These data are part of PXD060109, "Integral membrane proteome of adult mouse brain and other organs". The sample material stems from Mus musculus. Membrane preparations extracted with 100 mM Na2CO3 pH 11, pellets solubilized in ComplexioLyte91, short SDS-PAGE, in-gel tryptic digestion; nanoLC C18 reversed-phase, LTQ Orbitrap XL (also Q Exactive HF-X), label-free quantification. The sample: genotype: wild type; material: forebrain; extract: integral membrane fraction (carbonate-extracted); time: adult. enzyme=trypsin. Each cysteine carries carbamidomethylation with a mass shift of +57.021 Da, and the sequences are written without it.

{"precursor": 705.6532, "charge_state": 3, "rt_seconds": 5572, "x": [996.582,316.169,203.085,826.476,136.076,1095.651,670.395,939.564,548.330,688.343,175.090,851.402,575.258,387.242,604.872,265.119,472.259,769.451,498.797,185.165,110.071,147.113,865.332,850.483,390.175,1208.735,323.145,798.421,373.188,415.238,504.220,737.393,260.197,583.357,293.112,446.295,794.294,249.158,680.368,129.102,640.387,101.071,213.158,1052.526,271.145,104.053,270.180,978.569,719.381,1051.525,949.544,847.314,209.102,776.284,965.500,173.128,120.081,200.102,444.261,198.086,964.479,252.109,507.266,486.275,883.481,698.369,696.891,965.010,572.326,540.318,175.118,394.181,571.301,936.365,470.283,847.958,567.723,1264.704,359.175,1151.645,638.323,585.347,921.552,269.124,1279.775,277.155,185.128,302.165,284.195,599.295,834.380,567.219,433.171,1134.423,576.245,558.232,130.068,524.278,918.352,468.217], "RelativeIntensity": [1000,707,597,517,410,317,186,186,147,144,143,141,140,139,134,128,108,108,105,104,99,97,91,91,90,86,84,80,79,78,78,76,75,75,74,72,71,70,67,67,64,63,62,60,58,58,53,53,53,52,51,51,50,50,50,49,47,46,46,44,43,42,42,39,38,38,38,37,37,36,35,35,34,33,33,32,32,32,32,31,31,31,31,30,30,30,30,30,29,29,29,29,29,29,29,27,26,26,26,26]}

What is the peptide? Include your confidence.
YEGSGDGGAAAQSLYIANHAY
Assignment confidence: 99%

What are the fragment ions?
390.175 -> y3, 504.220 -> y4, 575.258 -> y5, 688.343 -> y6, 851.402 -> y7, 964.479 -> y8, 1051.525 -> y9, 293.112 -> b2, 794.294 -> b9, 865.332 -> b10, 936.365 -> b11, 558.232 -> y5-NH3, 834.380 -> y7-NH3, 776.284 -> b9-H2O, 847.314 -> b10-H2O, 918.352 -> b11-H2O, 1134.423 -> b13-NH3, 265.119 -> a2, 101.071 -> imm Q, 110.071 -> imm H, 136.076 -> imm Y, 1052.526 -> y9 isotope
Another precursor seems to contribute: MALVGLGVSHSVLK (2+, m/z 705.91): 147.113 -> y1, 203.085 -> b2, 260.197 -> y2, 316.169 -> b3, 415.238 -> b4, 446.295 -> y4, 472.259 -> b5, 583.357 -> y5, 585.347 -> b6, 769.451 -> y7, 826.476 -> y8, 939.564 -> y9, 996.582 -> y10, 1095.651 -> y11, 1208.735 -> y12, 1264.704 -> b13, 1279.775 -> y13